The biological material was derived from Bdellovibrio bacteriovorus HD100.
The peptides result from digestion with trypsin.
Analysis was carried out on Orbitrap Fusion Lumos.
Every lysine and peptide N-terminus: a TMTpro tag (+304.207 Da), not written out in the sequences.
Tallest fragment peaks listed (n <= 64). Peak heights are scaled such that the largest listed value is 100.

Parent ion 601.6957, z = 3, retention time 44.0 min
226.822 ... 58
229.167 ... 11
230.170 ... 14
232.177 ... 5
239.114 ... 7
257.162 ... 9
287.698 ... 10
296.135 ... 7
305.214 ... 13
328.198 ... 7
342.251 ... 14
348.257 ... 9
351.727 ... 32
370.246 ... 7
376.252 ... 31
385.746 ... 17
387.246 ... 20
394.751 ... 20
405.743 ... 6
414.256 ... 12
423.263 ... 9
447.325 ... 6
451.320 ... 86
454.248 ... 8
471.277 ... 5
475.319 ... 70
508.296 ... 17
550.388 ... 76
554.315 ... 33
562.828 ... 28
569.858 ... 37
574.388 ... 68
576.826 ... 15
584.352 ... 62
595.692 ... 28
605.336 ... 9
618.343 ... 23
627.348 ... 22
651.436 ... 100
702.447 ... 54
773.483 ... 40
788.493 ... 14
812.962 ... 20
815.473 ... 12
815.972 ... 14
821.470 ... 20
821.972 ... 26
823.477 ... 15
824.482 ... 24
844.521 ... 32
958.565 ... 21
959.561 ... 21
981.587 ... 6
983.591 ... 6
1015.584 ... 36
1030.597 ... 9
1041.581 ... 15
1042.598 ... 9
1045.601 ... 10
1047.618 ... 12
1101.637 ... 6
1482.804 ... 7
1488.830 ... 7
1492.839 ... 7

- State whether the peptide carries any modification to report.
  None to report.

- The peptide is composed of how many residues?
  12 residues long.

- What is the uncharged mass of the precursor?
  1802.065 Da, from (m/z − 1.00728) × 3.

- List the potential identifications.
  AVVQAANGHTVK
Assignment confidence: secure
Could also be: none in contention

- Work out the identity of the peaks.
  239.114 int HT, 296.135 int GHT, 305.214 whole tag, 348.257 a1+, 376.252 b1+, 385.746 y4-H2O++, 394.751 y4++, 414.256 y5-H2O++, 423.263 y5++, 447.325 a2+, 451.320 y1+, 471.277 y6-H2O++, 475.319 b2+, 550.388 y2+, 574.388 b3+, 576.826 b9++, 595.692 precursor-H2O+++, 618.343 b10-H2O++, 627.348 b10++, 651.436 y3+, 702.447 b4+, 773.483 b5+, 788.493 y4+, 844.521 b6+, 958.565 b7+, 959.561 y6+, 1015.584 b8+, 1030.597 y7+, 1101.637 y8+